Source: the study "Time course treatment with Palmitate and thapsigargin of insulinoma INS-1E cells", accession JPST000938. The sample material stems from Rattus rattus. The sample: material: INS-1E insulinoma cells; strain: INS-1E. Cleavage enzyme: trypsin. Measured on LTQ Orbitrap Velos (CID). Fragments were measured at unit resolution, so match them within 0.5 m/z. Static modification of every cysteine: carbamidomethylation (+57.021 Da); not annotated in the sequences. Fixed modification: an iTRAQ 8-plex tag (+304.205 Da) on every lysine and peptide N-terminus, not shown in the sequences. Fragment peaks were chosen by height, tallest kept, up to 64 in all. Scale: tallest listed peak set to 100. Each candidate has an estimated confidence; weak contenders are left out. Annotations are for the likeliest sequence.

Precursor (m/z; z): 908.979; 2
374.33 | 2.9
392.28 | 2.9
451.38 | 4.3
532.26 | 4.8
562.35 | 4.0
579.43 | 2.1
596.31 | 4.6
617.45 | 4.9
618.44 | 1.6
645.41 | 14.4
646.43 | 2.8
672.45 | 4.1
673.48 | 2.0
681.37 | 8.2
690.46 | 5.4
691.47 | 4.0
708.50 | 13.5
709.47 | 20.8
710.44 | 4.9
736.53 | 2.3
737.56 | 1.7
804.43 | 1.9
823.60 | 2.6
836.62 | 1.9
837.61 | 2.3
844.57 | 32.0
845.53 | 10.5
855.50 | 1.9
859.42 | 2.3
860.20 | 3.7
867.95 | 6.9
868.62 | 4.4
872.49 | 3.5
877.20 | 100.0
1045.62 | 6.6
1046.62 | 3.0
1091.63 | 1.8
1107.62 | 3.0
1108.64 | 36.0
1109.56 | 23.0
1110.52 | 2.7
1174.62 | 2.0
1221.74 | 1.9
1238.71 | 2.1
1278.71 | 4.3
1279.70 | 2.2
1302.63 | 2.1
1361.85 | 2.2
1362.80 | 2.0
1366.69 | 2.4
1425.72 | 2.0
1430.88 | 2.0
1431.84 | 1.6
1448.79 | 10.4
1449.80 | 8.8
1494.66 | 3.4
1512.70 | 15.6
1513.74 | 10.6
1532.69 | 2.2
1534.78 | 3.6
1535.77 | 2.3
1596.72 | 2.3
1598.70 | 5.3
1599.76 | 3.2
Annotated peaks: y1 +K at 451.38 | y2 +Q at 579.43 | y3 +E at 708.50 | y4 +D at 823.60 | y7 +PTS at 1108.64 | y9 +GL at 1278.71 | y10 +M[Oxidation] at 1425.72 | b1 +S at 392.28 | b3 +M[Oxidation]G at 596.31 | b4 +L at 709.47 | b9 at 1238.71 | b10 +Q at 1366.69 | y2-NH3 at 562.35 | y3-H2O at 690.46 | a4 at 681.37 | b4 isotope at 710.44 | y9 isotope at 1279.70
Leading candidate: SM[Oxidation]GLPTSDEQK
Probability: 99%
Modifications: oxidation on M2 | Formula: C62[13C]14H129N19[15N]2O27S | Monoisotopic mass: 1815.9498 Da | Explained intensity: 27% | Source protein: Nuclear migration protein nudC (Nudc, Q63525) | Precursor neutral mass: 1815.943 Da | Residues whose order the peaks leave open: P5-S7